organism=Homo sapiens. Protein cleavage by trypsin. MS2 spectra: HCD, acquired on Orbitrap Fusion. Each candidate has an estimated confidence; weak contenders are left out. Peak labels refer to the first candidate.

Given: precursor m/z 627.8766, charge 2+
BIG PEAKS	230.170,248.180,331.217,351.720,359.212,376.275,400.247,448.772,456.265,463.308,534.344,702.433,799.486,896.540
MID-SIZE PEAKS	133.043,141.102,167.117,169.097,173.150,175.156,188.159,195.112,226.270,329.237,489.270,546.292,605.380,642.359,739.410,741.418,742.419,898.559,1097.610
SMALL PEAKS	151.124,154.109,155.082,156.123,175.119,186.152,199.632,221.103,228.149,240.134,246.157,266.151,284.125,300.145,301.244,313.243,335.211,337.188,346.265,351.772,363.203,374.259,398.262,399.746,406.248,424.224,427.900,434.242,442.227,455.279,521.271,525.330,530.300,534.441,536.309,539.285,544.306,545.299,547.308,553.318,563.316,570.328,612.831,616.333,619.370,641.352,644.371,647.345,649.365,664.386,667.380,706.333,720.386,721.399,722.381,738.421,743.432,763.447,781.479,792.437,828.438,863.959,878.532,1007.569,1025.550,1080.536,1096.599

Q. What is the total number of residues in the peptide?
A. It contains 8 residues.

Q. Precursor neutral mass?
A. The value is 1253.739 Da, the product of (m/z − 1.00728) and 2.

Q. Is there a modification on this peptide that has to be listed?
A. Yes. Modification list: a TMT 6/10/11-plex tag on the N-terminus and a TMT 6/10/11-plex tag on K8.

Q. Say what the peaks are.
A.
* 376.275 = y1 +K[TMT6plex]
* 463.308 = y2 +S
* 534.344 = y3 +A
* 605.380 = y4 +A
* 702.433 = y5 +P
* 351.720 = y5^2+
* 799.486 = y6 +P
* 400.247 = y6^2+
* 896.540 = y7 +P
* 448.772 = y7^2+
* 359.212 = b1 +[TMT6plex]-E
* 456.265 = b2 +P
* 553.318 = b3 +P
* 792.437 = b6 +PAA
* 781.479 = y6-H2O
* 878.532 = y7-H2O
* 331.217 = a1
* 141.102 = internal PA-CO
* 167.117 = internal PP-CO
* 169.097 = internal PA
* 195.112 = internal PP
* 240.134 = internal PAA
* 266.151 = internal PPA
* 337.188 = internal PPAA
* 363.203 = internal PPPA
* 434.242 = internal PPPAA
* 521.271 = internal PPPAAS
* 230.170 = intact tag

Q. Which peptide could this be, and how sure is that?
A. [TMT6plex]-EPPPAASK[TMT6plex] (confident, 99%)

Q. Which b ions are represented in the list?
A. b1, b2, b3 and b6.

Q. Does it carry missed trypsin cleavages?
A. No missed cleavages.

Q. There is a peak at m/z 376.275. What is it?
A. The identity of the m/z 376.275 peak is y1: the last residue (K), charge 1+.